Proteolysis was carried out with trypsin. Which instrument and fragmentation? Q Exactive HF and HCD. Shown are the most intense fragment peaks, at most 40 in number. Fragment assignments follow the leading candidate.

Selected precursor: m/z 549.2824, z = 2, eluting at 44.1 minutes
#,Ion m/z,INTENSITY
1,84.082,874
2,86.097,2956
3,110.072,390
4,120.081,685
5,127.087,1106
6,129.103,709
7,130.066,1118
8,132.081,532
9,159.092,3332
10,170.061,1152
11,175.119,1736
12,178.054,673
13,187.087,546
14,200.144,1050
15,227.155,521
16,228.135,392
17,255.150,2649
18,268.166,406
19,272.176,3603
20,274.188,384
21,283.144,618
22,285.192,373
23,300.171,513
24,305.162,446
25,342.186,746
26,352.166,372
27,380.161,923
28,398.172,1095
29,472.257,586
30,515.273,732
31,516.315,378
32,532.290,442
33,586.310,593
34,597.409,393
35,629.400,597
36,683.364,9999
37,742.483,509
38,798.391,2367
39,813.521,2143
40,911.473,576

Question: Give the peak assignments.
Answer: 86.097 = immonium L/I, 159.092 = immonium W, 175.119 = y(1), 272.176 = a(2), 300.171 = b(2), 342.186 = y(6)++, 515.273 = y(4), 586.310 = y(5), 683.364 = y(6), 798.391 = y(7), 911.473 = y(8)

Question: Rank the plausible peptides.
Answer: {"WLDPAGPWR": 0.99}

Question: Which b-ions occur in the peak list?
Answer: b2.

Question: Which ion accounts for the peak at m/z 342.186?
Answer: You are looking at y(6)++ at m/z 342.186, which corresponds to the last 6 residues (PAGPWR), charge 2+.

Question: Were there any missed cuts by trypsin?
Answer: It has none.

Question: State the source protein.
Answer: OmpA-like domain-containing protein (NITINOP_1832, A0A0S4KR14), residues 1985 to 1993.